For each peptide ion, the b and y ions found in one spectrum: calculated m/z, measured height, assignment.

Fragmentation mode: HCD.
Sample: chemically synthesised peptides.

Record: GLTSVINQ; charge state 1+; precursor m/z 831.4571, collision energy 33
-----
• 147.076, 510 (y1)
• 171.113, 285 (b2)
• 261.119, 999 (y2)
• 272.160, 652 (b3)
• 359.193, 285 (b4)
• 374.203, 428 (y3)
• 458.261, 612 (b5)
• 571.345, 163 (b6)
• 685.388, 82 (b7)
-----

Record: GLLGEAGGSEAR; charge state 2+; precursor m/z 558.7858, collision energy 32
-----
• 171.113, 340 (b2)
• 175.119, 100 (y1)
• 246.156, 70 (y2)
• 284.197, 100 (b3)
• 324.159, 10 (y7++)
• 341.218, 60 (b4)
• 375.199, 30 (y3)
• 462.231, 50 (y4)
• 470.261, 30 (b5)
• 473.733, 70 (y10++)
• 519.252, 180 (y5)
• 541.298, 40 (b6)
• 576.274, 749 (y6)
• 647.311, 759 (y7)
• 776.353, 230 (y8)
• 833.375, 999 (y9)
• 946.459, 180 (y10)
-----

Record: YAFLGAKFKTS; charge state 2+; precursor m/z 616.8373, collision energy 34
-----
• 106.050, 20 (y1)
• 207.098, 100 (y2)
• 235.108, 999 (b2)
• 335.193, 130 (y3)
• 369.711, 40 (y7++)
• 382.176, 390 (b3)
• 426.253, 90 (y8++)
• 482.261, 150 (y4)
• 495.260, 60 (b4)
• 499.787, 170 (y9++)
• 535.306, 90 (y10++)
• 564.316, 40 (b10++)
• 610.356, 130 (y5)
• 681.393, 70 (y6)
• 738.414, 539 (y7)
• 851.499, 250 (y8)
• 898.482, 50 (b8)
• 998.567, 180 (y9)
• 1026.577, 30 (b9)
• 1069.604, 30 (y10)
-----

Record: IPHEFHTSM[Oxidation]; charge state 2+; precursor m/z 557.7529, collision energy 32
-----
• 166.053, 539 (y1)
• 211.144, 140 (b2)
• 253.085, 450 (y2)
• 348.203, 80 (b3)
• 354.133, 150 (y3)
• 381.190, 70 (b6++)
• 431.714, 20 (b7++)
• 452.685, 899 (y7++)
• 477.246, 40 (b4)
• 491.192, 160 (y4)
• 501.211, 999 (y8++)
• 624.314, 40 (b5)
• 638.260, 170 (y5)
• 761.373, 60 (b6)
• 767.303, 300 (y6)
• 862.421, 20 (b7)
• 904.362, 310 (y7)
• 1001.415, 90 (y8)
-----